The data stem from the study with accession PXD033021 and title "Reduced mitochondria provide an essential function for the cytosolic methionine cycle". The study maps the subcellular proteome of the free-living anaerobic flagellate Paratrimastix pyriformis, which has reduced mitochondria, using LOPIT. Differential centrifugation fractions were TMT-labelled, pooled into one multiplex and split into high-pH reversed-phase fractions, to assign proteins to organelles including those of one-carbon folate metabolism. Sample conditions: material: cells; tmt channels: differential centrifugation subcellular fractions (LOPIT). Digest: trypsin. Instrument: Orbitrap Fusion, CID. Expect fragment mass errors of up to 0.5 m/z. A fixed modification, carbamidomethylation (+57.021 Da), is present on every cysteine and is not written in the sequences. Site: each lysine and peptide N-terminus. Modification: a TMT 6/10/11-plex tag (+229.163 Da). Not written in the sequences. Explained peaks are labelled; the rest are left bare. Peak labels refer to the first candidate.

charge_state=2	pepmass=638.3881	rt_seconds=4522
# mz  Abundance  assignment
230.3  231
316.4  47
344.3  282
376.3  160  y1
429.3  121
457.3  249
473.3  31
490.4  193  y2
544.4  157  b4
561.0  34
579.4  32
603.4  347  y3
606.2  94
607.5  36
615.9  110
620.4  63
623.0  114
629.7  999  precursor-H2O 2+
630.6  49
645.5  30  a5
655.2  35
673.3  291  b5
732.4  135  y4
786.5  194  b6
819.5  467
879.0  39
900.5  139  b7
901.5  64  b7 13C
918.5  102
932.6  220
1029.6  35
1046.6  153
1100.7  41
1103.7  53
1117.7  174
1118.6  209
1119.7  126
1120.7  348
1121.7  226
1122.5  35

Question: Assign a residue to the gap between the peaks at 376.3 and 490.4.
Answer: Spacing 114.1 -> asparagine (N), residue mass 114.0.

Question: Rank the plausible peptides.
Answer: {"TAAAELNK": "95%"}

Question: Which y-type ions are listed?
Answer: y1, y2, y3 and y4.

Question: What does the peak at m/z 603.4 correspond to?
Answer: mz=603.4; ion=y3; description=the last 3 residues (LNK), charge 1+

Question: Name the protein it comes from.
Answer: Pyruvate kinase (PAPYR_3216, A0ABQ8UQ29), residues 53 to 60 (not unique: other genes encoding it, 1).

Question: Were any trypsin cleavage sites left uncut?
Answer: None were missed.